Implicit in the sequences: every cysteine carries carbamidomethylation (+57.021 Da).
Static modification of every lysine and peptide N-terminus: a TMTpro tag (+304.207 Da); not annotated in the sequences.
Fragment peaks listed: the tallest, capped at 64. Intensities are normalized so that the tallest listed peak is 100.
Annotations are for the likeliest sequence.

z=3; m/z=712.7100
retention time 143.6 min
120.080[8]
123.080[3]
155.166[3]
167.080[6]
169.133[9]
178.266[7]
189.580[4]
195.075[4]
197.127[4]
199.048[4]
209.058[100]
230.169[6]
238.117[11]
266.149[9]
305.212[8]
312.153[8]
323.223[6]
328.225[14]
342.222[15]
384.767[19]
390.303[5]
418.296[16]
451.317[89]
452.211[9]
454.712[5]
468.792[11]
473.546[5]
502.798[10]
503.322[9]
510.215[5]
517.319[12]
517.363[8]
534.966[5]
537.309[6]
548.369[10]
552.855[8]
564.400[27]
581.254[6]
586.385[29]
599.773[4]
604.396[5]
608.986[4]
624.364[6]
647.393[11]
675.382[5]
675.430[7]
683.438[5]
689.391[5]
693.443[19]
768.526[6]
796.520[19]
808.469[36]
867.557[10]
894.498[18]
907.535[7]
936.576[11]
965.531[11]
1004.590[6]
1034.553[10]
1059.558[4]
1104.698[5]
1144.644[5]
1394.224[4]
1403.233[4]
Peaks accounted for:
- y1, 451.317
- y2, 564.400
- y3, 693.443
- y4, 808.469
- y5, 907.535
- y6, 1004.590
- y6^2, 502.798
- b1, 418.296
- b2, 517.363
- b5, 894.498
- b6, 965.531
- y3-H2O, 675.430
- y7-H3PO4^2, 537.309
- y8-H3PO4, 1144.644
- b3-H3PO4, 586.385
- b4-H3PO4, 683.438
- b5-H3PO4, 796.520
- b6-H3PO4, 867.557
- b7-H3PO4, 1034.553
- a1, 390.303
- internal PV-CO, 169.133
- internal PV, 197.127
- internal PVD, 312.153
- cleaved tag, 305.212
Call: LVS(+79.97)PLAS(+79.97)PVDEIK
Reliability: 0.85
Lower-ranked matches: nothing close
Elemental formula: C78[13C]14H158N16[15N]4O32P2 | Theoretical neutral mass: 2135.1177 Da | Precursor error: -4.5 ppm | Explained intensity: 49% | Measured neutral mass: 2135.108 Da

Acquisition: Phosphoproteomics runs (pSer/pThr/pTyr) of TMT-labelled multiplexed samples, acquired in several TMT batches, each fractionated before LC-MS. Digested with trypsin. How were the ions fragmented? By HCD.